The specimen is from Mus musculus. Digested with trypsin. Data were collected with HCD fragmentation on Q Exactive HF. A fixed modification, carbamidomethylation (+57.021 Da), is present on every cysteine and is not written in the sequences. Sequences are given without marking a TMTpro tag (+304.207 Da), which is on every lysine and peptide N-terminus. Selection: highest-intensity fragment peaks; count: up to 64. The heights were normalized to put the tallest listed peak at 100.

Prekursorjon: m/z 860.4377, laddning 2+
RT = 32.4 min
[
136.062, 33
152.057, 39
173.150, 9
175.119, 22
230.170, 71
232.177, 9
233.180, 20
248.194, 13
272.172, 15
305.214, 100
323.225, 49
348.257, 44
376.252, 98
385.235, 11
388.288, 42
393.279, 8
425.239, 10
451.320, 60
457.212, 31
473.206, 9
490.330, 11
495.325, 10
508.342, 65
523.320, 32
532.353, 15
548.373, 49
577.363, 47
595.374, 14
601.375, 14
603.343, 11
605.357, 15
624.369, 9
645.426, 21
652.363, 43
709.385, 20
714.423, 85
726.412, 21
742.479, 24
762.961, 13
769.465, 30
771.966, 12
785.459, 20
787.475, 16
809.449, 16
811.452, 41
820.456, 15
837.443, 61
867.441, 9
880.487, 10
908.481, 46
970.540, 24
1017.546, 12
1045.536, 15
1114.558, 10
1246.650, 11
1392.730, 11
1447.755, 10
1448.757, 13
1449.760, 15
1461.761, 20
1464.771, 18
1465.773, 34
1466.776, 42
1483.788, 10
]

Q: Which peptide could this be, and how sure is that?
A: AFEGQAHS[Phospho]GK
Certainty: very strong

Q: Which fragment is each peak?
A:
305.21  intact tag
348.26  a1
376.25  b1
451.32  y1
490.33  y2-18
495.33  a2
508.34  y2
523.32  b2
577.36  y3-98
624.37  a3
652.36  b3
709.39  b4
714.42  y4-98
785.46  y5-98
809.45  a5
811.45  precursor-98(2+)
837.44  b5
880.49  a6
908.48  b6
970.54  y7-98
1017.55  a7
1045.54  b7
1114.56  b8-98
1246.65  y9-98